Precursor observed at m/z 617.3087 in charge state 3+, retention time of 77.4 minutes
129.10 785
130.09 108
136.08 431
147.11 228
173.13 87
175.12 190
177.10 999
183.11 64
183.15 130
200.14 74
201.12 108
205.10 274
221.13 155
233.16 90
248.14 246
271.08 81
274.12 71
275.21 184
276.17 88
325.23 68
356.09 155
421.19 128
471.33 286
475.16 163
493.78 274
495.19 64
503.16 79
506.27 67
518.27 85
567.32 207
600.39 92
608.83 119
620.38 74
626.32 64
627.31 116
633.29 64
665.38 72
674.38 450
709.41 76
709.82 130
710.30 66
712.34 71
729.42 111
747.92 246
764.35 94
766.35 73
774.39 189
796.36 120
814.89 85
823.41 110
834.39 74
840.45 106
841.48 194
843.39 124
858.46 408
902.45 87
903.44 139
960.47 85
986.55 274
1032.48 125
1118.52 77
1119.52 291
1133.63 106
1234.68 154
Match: GFC(+47.98)FITFKEEEPVKK
Conf.: fairly high
Modified residues: trioxidation on C3; Chemical formula: C85H128N18O26S; Calculated monoisotopic mass: 1848.8968 Da; Share of listed intensity explained: 60%; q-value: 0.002
What each peak is: {"129.10": "y1-H2O", "130.09": "y1-NH3", "147.11": "y1", "177.10": "a2", "205.10": "b2", "275.21": "y2", "276.17": "int(FK)", "325.23": "int(PVK)", "356.09": "b3", "471.33": "y4", "475.16": "a4", "493.78": "y8++", "503.16": "b4", "506.27": "int(TFKE)", "567.32": "y9++", "608.83": "y10-H2O++", "665.38": "y11-H2O++", "674.38": "y11++", "729.42": "y6", "747.92": "y12++", "814.89": "y13-NH3++", "823.41": "y13++", "840.45": "y7-H2O", "843.39": "b14-H2O++", "858.46": "y7", "986.55": "y8", "1133.63": "y9", "1234.68": "y10"}

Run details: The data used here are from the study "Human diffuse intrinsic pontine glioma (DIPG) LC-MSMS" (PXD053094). Derived from Homo sapiens. The sample: material: anti-Flag immunoprecipitate from whole-cell lysate; extract: Flag affinity pull-down, SDS-PAGE gel bands. The proteins had been digested by trypsin. Spectra from Q Exactive HF, fragmentation method HCD.